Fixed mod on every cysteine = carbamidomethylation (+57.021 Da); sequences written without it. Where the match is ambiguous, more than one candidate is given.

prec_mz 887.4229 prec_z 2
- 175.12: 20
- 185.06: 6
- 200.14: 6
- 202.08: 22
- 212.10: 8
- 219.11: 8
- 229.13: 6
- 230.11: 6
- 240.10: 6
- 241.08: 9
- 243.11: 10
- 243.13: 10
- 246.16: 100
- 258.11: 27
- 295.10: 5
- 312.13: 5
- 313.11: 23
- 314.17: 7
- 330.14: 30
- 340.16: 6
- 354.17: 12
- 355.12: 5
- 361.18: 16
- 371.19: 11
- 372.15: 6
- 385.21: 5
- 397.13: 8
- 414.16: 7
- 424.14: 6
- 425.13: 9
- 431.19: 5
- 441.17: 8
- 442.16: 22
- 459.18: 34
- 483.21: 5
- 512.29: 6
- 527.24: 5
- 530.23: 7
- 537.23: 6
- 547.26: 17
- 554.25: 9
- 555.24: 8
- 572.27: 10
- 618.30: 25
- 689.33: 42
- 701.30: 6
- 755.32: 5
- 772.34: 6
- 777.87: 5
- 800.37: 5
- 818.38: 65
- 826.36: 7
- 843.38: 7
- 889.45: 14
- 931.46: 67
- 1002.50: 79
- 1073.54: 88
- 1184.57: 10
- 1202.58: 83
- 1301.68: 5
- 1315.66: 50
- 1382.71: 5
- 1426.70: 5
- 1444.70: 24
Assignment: SNQELEAAIEAAWDAR, 0.99
Modifications: none
Calculated mass: 1772.8329 Da
Matched intensity: 88%
Bonds covered: 14 of 15
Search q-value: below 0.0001
Protein match: 2,3,4,5-tetrahydropyridine-2,6-dicarboxylate N-succinyltransferase (dapD, Q5LN75)
Location: 2-17
Observed mass: 1772.831 Da
Order not shown by the fragments: S1-N2
Peak identities:
* 246.16 = y2+
* 1073.54 = y10+
* 1202.58 = y11+
* 1002.50 = y9+
* 931.46 = y8+
* 818.38 = y7+
* 1315.66 = y12+
* 689.33 = y6+
* 459.18 = b4+
* 330.14 = b3+
* 258.11 = internal QE
* 618.30 = y5+
* 1444.70 = y13+
* 313.11 = b3-NH3+
* 202.08 = b2+
* 442.16 = b4-NH3+
* 175.12 = y1+
* 547.26 = y4+
* 361.18 = y3+
* 371.19 = internal QEL
* 1184.57 = y11-H2O+
* 572.27 = b5+
* 243.11 = internal NQ
* 243.13 = internal EL
* 554.25 = b5-H2O+
* 441.17 = b4-H2O+
* 555.24 = b5-NH3+
* 314.17 = internal LEA
* 843.38 = b8+
* 826.36 = b8-NH3+
* 530.23 = y4-NH3+
* 230.11 = internal QE-CO
* 240.10 = internal QE-H2O
* 701.30 = b6+
* 772.34 = b7+
* 229.13 = y2-NH3+
* 185.06 = b2-NH3+
* 755.32 = b7-NH3+
* 800.37 = y7-H2O+
* 385.21 = internal LEAA
* 1426.70 = y13-H2O+
* 312.13 = b3-H2O+
* 777.87 = y14-H2O++
* 431.19 = a4+

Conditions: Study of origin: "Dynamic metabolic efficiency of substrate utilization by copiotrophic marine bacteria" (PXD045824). Organisms in this study: Alteromonas macleodii and Ruegeria pomeroyi DSS-3. Conditions of this sample: strain: DSS-3; material: cells; medium: acetate. Digest: trypsin. Instrument | Orbitrap Fusion.